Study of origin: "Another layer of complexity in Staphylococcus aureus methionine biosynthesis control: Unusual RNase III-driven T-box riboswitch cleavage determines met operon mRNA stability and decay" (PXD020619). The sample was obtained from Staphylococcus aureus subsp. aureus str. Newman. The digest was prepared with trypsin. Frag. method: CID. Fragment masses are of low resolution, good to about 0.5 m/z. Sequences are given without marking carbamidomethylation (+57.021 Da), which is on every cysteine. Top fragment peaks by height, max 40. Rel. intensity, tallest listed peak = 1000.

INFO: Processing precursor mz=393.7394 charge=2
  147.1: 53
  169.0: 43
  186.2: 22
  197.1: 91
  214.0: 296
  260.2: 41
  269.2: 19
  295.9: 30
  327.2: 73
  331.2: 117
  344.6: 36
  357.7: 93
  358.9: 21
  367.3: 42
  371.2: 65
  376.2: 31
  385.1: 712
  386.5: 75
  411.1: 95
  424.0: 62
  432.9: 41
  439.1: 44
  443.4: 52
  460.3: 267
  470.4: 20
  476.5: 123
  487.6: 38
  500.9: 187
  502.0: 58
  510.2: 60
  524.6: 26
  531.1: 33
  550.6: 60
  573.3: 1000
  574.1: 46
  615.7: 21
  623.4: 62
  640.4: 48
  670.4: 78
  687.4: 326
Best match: VNIEALK
Certainty: toss-up, 50%
Lower-ranked matches: VNLEALK (toss-up, 50%)
These differ only by I and L, which have the same mass.
Observed mass: 785.464 Da
Annotated peaks (best match):
  147.1: 53 = y1
  169.0: 43 = ?
  186.2: 22 = a2
  197.1: 91 = b2-NH3
  214.0: 296 = b2
  260.2: 41 = y2
  269.2: 19 = ?
  295.9: 30 = ?
  327.2: 73 = b3
  331.2: 117 = y3
  344.6: 36 = ?
  357.7: 93 = ?
  358.9: 21 = ?
  367.3: 42 = ?
  371.2: 65 = ?
  376.2: 31 = ?
  385.1: 712 = prec-H2O^2+
  386.5: 75 = ?
  411.1: 95 = ?
  424.0: 62 = ?
  432.9: 41 = ?
  439.1: 44 = b4-NH3
  443.4: 52 = ?
  460.3: 267 = y4
  470.4: 20 = ?
  476.5: 123 = ?
  487.6: 38 = ?
  500.9: 187 = ?
  502.0: 58 = ?
  510.2: 60 = b5-NH3
  524.6: 26 = ?
  531.1: 33 = ?
  550.6: 60 = ?
  573.3: 1000 = y5
  574.1: 46 = ?
  615.7: 21 = ?
  623.4: 62 = b6-NH3
  640.4: 48 = b6
  670.4: 78 = y6-NH3
  687.4: 326 = y6